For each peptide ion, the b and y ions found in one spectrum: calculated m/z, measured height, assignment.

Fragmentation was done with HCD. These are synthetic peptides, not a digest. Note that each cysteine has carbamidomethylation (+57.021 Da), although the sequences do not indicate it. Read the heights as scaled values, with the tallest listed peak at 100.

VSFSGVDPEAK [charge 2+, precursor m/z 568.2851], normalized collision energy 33
#1 (444.245 100) y4
#2 (802.394 47) y8
#3 (715.362 35) y7
#4 (187.108 28) b2
#5 (218.150 19) y2
#6 (949.463 18) y9
#7 (559.272 15) y5
#8 (1036.495 15) y10
#9 (658.341 5) y6
#10 (147.113 3) y1
#11 (475.235 3) y9(2+)
#12 (334.176 2) b3
#13 (347.193 2) y3
#14 (401.701 2) y8(2+)
#15 (421.208 2) b4
#16 (478.230 2) b5

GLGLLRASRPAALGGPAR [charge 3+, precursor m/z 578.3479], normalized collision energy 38
#1 (695.917 100) b15(2+)
#2 (175.119 74) y1
#3 (809.463 69) y9
#4 (457.252 44) y5
#5 (462.791 35) b9(2+)
#6 (228.134 28) b3
#7 (171.113 27) b2
#8 (641.373 27) y7
#9 (570.336 26) y6
#10 (779.962 26) b17(2+)
#11 (562.320 25) y12(2+)
#12 (712.410 19) y8
#13 (582.354 13) b12(2+)
#14 (744.444 11) b16(2+)
#15 (667.407 10) b14(2+)
#16 (400.230 9) y4
#17 (526.802 9) y11(2+)
#18 (341.218 5) b4
#19 (638.896 5) b13(2+)
#20 (696.913 4) y14(2+)
#21 (924.574 4) b9
#22 (405.235 3) y9(2+)
#23 (768.473 3) b8
#24 (781.966 3) y16(2+)

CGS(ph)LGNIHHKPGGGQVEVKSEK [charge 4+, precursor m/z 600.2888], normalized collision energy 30
#1 (607.822 100) y12(2+)
#2 (634.338 72) y18(3+)
#3 (719.393 45) y6
#4 (590.351 31) y5
#5 (672.032 28) y19(3+)
#6 (218.059 22) b2
#7 (818.462 22) y7
#8 (363.187 20) y3
#9 (539.622 20) y15(3+)
#10 (740.399 20) y14(2+)
#11 (493.935 17) y14(3+)
#12 (727.699 16) y20(3+)
#13 (527.564 15) b15(3+)
#14 (409.735 14) y7(2+)
#15 (147.113 13) y1
#16 (491.282 13) y4
#17 (385.058 12) b3
#18 (405.551 12) y12(3+)
#19 (615.331 11) y17(3+)
#20 (790.843 11) b15(2+)
#21 (603.601 9) b17(3+)
#22 (808.929 9) y15(2+)
#23 (295.679 8) y5(2+)
#24 (1214.638 8) y12
#25 (448.249 7) y13(3+)
#26 (559.296 7) y11(2+)
#27 (560.587 7) b16(3+)
#28 (592.755 7) b10(2+)
#29 (360.200 6) y6(2+)
#30 (751.347 6) b21(3+)
#31 (746.706 5) y21(3+)
#32 (904.899 5) b17(2+)
#33 (1117.585 5) y11
#34 (577.316 4) y16(3+)
#35 (840.377 4) b16(2+)
#36 (460.178 3) b8(2+)